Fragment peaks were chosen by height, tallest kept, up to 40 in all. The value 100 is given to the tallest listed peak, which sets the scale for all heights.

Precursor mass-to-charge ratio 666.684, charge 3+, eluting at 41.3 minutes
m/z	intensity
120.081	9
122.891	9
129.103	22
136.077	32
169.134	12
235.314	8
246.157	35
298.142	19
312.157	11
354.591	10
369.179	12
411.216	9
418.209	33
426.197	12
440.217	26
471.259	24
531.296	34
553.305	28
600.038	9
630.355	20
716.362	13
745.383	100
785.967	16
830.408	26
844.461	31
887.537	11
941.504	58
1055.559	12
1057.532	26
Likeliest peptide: GGLPAEAALYNPVDVLGDAR
Assignment confidence: very likely
Mods: none
Theoretical neutral mass: 1997.0218 Da
Share of listed intensity explained: 71%
Bonds covered: 8 of 19
Annotation: {"136.08": "immonium Y", "246.16": "y2", "298.14": "int PAE", "312.16": "int PVD", "369.18": "int PAEA", "418.21": "y4", "440.22": "int PAEAA", "471.26": "y9²⁺", "531.30": "y5", "630.36": "y6", "745.38": "y7", "844.46": "y8", "941.50": "y9", "1055.56": "y10", "1057.53": "b11"}

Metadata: Sample source (organism): Desulfofundulus sp. TPOSR. Sample conditions: strain: TPOSR (DSM 110707); genome: GCF_011393055.1; material: cells; treatment: lactate (20 mM) as electron donor; time: mid-exponential phase. Proteins were proteolysed with trypsin. Instrument used: Orbitrap Exploris 480. Fragmentation used: HCD.